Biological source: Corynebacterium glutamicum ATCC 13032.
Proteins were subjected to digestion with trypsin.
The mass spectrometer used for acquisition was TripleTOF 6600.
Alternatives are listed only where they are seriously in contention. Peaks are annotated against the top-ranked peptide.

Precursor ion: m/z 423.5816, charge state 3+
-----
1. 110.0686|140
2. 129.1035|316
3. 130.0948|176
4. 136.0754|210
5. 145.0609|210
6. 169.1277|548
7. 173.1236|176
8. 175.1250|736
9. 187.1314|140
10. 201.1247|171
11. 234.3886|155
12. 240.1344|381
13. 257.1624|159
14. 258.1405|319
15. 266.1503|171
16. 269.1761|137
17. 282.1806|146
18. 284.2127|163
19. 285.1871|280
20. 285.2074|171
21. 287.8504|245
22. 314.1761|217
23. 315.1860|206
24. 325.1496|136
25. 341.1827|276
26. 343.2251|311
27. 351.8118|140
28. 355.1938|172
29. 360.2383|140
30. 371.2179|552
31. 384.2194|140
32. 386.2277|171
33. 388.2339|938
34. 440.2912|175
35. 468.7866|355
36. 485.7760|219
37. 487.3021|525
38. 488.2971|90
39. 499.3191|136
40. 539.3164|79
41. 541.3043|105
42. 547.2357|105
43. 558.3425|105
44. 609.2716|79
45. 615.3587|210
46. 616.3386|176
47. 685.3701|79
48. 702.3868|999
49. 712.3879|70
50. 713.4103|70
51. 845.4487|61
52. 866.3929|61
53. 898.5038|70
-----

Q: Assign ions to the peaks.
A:
* 388.2339 = y4
* 487.3021 = y5
* 558.3425 = y6
* 615.3587 = y7
* 702.3868 = y8
* 898.5038 = y10
* 201.1247 = b2
* 258.1405 = b3
* 257.1624 = y2-NH3
* 314.1761 = y3-NH3
* 541.3043 = y6-NH3
* 685.3701 = y8-NH3
* 240.1344 = b3-H2O
* 341.1827 = internal PVSG

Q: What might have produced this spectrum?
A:
#1 ISGLPVSGAVGGVR, probability 0.99

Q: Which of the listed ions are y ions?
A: y4, y5, y6, y7, y8 and y10.

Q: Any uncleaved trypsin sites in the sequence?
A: Missed cleavages: none.